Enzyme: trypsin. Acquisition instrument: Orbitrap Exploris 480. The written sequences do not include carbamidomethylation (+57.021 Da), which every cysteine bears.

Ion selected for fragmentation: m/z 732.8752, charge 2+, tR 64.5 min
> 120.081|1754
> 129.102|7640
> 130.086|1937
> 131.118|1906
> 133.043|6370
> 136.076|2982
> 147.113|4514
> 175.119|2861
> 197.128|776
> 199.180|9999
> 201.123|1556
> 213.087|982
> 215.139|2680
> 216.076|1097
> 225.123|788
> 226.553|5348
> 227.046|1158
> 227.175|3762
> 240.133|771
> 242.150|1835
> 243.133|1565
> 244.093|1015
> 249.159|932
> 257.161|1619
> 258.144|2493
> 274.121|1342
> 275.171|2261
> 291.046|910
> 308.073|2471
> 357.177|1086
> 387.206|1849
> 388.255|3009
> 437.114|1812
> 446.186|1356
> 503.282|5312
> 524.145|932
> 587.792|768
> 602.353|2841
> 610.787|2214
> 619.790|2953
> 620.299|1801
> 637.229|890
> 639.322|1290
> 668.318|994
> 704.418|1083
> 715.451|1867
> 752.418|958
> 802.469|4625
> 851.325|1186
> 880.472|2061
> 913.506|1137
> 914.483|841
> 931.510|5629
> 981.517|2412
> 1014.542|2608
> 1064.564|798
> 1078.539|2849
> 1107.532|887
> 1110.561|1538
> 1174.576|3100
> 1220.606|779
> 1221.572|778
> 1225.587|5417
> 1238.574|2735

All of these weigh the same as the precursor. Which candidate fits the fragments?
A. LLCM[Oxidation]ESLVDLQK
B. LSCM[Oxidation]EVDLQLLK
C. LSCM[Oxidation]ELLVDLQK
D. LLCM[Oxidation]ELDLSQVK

A; LLCM[Oxidation]ESLVDLQK. Match counts for b and y ions: 12 for A, 4 for B, 7 for C and 8 for D.

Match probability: 99%
Fragment assignments: y1-H2O = 129.102 | y1-NH3 = 130.086 | C(cam) immonium = 133.043 | y1 = 147.113 | a2 = 199.180 | internal SL = 201.123 | b2 = 227.175 | internal LQ = 242.150 | y2-H2O = 257.161 | y2-NH3 = 258.144 | internal LC = 274.121 | y2 = 275.171 | internal CM[Oxidation] = 308.073 | internal DLQ = 357.177 | b3 = 387.206 | y3 = 388.255 | internal CM[Oxidation]E = 437.114 | y4 = 503.282 | internal CM[Oxidation]ES = 524.145 | y10-CH4SO 2+ = 587.792 | y5 = 602.353 | y10-H2O 2+ = 610.787 | y10 2+ = 619.790 | y7 = 802.469 | y8-H2O = 913.506 | y8-NH3 = 914.483 | y8 = 931.510 | y9-CH4SO = 1014.542 | y9 = 1078.539 | y10-CH4SO = 1174.576 | y10 = 1238.574